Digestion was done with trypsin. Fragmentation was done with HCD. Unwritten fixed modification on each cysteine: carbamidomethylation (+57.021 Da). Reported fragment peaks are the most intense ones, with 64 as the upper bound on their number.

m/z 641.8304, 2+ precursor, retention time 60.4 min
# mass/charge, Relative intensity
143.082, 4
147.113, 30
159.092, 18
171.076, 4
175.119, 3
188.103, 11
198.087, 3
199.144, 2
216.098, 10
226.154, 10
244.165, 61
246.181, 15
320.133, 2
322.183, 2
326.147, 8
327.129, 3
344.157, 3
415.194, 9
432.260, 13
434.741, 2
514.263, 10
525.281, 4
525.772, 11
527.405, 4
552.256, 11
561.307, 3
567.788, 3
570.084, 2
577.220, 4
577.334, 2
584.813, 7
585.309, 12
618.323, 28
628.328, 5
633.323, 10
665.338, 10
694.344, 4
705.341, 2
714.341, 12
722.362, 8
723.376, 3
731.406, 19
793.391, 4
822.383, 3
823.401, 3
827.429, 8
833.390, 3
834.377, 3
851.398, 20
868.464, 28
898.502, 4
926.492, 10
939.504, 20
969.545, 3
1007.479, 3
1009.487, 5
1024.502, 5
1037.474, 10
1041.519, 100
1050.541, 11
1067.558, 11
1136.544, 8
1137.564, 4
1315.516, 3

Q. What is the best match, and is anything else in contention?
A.
* NTQAHLGEWVK, firm

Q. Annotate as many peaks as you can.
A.
147.113 y1
868.464 y7
618.323 y5
939.504 y8
851.398 b8
731.406 y6
159.092 immonium W
246.181 y2
432.260 y3
525.772 y9-NH3++
552.256 b5
1050.541 y9-NH3
188.103 a2
1067.558 y9
1037.474 b9
633.323 prec-NH3++
216.098 b2
665.338 b6
415.194 b4
722.362 b7
1136.544 b10
326.147 b3-H2O
584.813 y10++
1009.487 a9
525.281 y9-H2O++
823.401 a8
327.129 b3-NH3
344.157 b3
834.377 b8-NH3
833.390 b8-H2O
561.307 y4
198.087 b2-H2O
434.741 y7++
705.341 b7-NH3